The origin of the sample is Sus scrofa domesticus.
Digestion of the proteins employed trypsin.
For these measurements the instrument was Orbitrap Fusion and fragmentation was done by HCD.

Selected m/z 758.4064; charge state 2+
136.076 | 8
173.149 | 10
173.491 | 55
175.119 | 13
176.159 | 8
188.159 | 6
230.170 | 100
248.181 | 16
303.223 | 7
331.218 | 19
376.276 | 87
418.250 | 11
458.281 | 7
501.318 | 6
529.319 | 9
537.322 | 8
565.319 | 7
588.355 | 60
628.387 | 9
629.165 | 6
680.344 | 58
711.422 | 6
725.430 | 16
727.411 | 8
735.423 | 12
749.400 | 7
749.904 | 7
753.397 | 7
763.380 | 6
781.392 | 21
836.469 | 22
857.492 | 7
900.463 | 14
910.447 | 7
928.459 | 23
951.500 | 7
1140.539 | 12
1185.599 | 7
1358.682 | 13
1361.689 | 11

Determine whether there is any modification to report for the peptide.
Yes. Modification list: a TMT 6/10/11-plex tag on the N-terminus and a TMT 6/10/11-plex tag on K9.

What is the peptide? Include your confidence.
[TMT6plex]-TSFDTFPDK[TMT6plex]
Confidence: 0.99
Other candidates: nothing close

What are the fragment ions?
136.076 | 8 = none
173.149 | 10 = none
173.491 | 55 = none
175.119 | 13 = none
176.159 | 8 = none
188.159 | 6 = none
230.170 | 100 = tag ion
248.181 | 16 = none
303.223 | 7 = a1
331.218 | 19 = b1
376.276 | 87 = y1
418.250 | 11 = b2
458.281 | 7 = none
501.318 | 6 = none
529.319 | 9 = none
537.322 | 8 = a3
565.319 | 7 = b3
588.355 | 60 = y3
628.387 | 9 = none
629.165 | 6 = none
680.344 | 58 = b4
711.422 | 6 = none
725.430 | 16 = none
727.411 | 8 = none
735.423 | 12 = y4
749.400 | 7 = precursor-H2O^2
749.904 | 7 = precursor-H2O^2 M+1
753.397 | 7 = a5
763.380 | 6 = b5-H2O
781.392 | 21 = b5
836.469 | 22 = y5
857.492 | 7 = none
900.463 | 14 = a6
910.447 | 7 = b6-H2O
928.459 | 23 = b6
951.500 | 7 = y6
1140.539 | 12 = b8
1185.599 | 7 = y8
1358.682 | 13 = none
1361.689 | 11 = none

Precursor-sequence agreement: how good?
Referenced to the computed m/z of 758.4084, the error is -2.6 ppm.

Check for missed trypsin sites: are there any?
None were missed.